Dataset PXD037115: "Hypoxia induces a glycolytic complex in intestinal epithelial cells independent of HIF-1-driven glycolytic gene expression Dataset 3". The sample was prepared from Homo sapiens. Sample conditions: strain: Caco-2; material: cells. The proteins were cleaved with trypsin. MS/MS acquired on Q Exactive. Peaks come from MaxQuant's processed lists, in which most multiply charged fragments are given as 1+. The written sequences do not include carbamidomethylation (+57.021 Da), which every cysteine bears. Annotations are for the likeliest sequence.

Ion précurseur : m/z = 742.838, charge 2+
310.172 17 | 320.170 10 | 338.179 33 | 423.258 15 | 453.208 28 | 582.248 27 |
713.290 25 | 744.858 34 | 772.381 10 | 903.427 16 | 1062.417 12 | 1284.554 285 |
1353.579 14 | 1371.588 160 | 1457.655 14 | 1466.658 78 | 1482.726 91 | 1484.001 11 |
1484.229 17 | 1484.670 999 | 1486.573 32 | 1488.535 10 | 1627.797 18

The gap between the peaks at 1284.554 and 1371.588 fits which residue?
The gap comes to 87.034. The residue that fits is serine (S), residue mass 87.032.

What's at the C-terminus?
Lysine (K)

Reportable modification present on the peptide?
No, none to report.

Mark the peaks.
310.172 y2 | 320.170 b3-H2O | 338.179 b3 | 423.258 y3 | 453.208 b4 | 582.248 b5 | 713.290 b6 | 772.381 y6 | 903.427 y7 | 1062.417 b9 | 1284.554 y10 | 1353.579 y11-H2O | 1371.588 y11 | 1484.670 prec

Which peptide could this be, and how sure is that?
* ISHDEMFSDIYK, probability 0.99

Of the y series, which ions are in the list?
y2, y3, y6, y7, y10 and y11.

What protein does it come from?
Translationally-controlled tumor protein (TPT1, P13693), residues 8 to 19.